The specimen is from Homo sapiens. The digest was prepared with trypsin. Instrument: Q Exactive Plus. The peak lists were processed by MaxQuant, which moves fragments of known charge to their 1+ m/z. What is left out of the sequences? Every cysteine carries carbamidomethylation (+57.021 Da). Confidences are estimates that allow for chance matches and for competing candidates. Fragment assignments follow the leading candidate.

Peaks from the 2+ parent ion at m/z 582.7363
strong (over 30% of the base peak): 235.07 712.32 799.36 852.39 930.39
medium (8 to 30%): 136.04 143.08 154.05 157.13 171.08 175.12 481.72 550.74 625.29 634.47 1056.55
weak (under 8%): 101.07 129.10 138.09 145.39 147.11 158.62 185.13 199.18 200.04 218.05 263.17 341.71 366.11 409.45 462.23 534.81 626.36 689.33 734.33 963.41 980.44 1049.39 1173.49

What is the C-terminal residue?
Residue: arginine (R).

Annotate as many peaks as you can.
m/z 175.12: y1 +R
m/z 462.23: y4 +TAD
m/z 625.29: y5 +Y
m/z 712.32: y6 +S
m/z 799.36: y7 +S
m/z 930.39: y8 +M
m/z 235.07: b2 +SM[+15.9949]
m/z 366.11: b3 +M
m/z 171.08: b2-CH4SO
m/z 550.74: precursor-CH4SO²⁺

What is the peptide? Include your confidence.
SM[+15.9949]MSSYTADR (0.99)

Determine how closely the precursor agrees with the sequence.
The theoretical value, m/z 582.7366, yields a relative error of -0.6 ppm.